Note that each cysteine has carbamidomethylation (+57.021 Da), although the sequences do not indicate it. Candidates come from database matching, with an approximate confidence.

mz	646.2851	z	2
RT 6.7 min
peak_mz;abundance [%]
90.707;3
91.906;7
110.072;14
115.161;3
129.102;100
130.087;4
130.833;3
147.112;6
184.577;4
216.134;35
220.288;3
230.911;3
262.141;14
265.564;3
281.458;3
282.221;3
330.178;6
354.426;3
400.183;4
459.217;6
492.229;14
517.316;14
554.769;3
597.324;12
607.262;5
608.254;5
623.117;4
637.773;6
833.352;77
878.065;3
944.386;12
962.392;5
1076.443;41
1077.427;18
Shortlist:
* SKNEPEDTEDK (confidence 99%)
Elemental formula: C51H82N14O25
Error: -1.5 ppm
Matched intensity: 74%
Protein: MYND-type zinc finger-containing chromatin reader ZMYND8 (ZMYND8, Q9ULU4)
Species: Homo sapiens
Order not shown by the fragments: S1-K2, P5-E6, T8-E9
Ion assignments: 129.102 y1-H2O, 130.087 y1-NH3, 147.112 y1, 216.134 b2, 262.141 y2, 330.178 b3, 459.217 b4, 492.229 y4, 607.262 y5, 637.773 prec-NH3++, 833.352 y7, 944.386 y8-H2O, 962.392 y8, 1076.443 y9

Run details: Organism(s): Homo sapiens. Sample conditions: strain: U2OS; treatment: hydroxyurea; time: 24 h; extract: His10-SUMO-2 conjugate purification (denaturing). Protease: trypsin. These are HCD spectra.